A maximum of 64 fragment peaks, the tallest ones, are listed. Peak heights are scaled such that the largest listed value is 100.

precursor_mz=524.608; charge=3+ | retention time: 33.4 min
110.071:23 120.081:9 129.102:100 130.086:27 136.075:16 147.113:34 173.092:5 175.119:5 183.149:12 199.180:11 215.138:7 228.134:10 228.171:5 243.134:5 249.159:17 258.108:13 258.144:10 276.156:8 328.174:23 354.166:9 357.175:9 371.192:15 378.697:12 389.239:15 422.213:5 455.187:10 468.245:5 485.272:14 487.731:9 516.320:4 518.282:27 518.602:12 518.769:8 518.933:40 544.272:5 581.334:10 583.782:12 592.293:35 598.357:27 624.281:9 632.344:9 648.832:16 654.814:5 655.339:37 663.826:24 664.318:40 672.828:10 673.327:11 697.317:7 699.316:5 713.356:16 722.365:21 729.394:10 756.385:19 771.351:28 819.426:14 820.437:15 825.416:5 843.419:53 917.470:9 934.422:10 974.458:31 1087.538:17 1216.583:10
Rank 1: KVQELMSTHELEK (99%)
Modifications: none
Molecular formula: C67H114N18O23S
Intensity explained: 82%
Cleavages seen: 12 of 12
Source protein: Microtubule-associated tumor suppressor candidate 2 (MTUS2, Q5JR59)
Protein positions: 1166-1178
Organism: Homo sapiens
Neutral mass: 1570.802 Da
Order not shown by the fragments: none
What each peak is:
| m/z | ion |
|---|---|
| 110.071 | imm H |
| 129.102 | y1-H2O+ |
| 130.086 | y1-NH3+ |
| 147.113 | y1+ |
| 215.138 | int(EL-CO) |
| 228.134 | int(VQ) |
| 228.171 | b2+ |
| 243.134 | int(EL) |
| 258.108 | int(QE) |
| 258.144 | y2-H2O+ |
| 276.156 | y2+ |
| 328.174 | y5++ |
| 357.175 | int(VQE) |
| 371.192 | int(QEL) |
| 378.697 | y6++ |
| 389.239 | y3+ |
| 422.213 | y7++ |
| 455.187 | int(STHE) |
| 468.245 | b4-NH3+ |
| 485.272 | b4+ |
| 487.731 | y8++ |
| 518.282 | y4+ |
| 518.602 | parent-H2O+++ |
| 518.769 | b9-H2O++ |
| 518.933 | parent-NH3+++ |
| 544.272 | y9++ |
| 581.334 | b5-NH3+ |
| 583.782 | b10-NH3++ |
| 592.293 | b10++ |
| 598.357 | b5+ |
| 648.832 | b11++ |
| 655.339 | y5+ |
| 663.826 | y11-H2O++ |
| 664.318 | y11-NH3++ |
| 672.828 | y11++ |
| 673.327 | y11++ isotope |
| 713.356 | b12++ |
| 722.365 | y12++ |
| 729.394 | b6+ |
| 756.385 | y6+ |
| 825.416 | y7-H2O+ |
| 843.419 | y7+ |
| 917.470 | b8+ |
| 974.458 | y8+ |
| 1087.538 | y9+ |
| 1216.583 | y10+ |

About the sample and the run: The sample under study is from Homo sapiens. Fragmentation method: HCD.